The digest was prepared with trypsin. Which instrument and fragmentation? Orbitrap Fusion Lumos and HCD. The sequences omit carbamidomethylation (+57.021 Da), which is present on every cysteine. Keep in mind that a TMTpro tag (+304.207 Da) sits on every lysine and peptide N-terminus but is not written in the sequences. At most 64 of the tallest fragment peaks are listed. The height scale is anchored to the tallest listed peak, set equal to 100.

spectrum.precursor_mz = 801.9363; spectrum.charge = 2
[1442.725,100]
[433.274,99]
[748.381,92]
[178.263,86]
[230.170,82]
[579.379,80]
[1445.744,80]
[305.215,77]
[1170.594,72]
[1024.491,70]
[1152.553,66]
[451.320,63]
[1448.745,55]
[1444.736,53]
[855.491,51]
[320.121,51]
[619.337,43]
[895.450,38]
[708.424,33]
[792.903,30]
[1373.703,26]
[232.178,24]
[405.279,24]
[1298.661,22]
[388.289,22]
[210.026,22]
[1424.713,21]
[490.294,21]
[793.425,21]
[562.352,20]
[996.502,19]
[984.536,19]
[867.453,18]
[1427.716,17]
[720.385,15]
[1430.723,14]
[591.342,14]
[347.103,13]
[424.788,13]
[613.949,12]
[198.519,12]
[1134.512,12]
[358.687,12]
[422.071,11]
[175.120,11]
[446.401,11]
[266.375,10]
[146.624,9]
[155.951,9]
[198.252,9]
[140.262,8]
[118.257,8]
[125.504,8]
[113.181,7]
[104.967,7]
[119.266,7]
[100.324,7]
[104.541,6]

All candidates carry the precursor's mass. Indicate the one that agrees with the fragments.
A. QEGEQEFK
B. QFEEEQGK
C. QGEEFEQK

Candidate C.

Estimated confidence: confident, 99%
Fragment matches:
ion	m/z
cleaved tag	305.215
a1	405.279
b1	433.274
y1	451.320
b2	490.294
y2-NH3	562.352
y2	579.379
a3	591.342
b3	619.337
y3	708.424
a4	720.385
b4	748.381
parent-NH3++	793.425
y4	855.491
a5	867.453
b5	895.450
y5	984.536
a6	996.502
b6	1024.491
b7	1152.553
y7	1170.594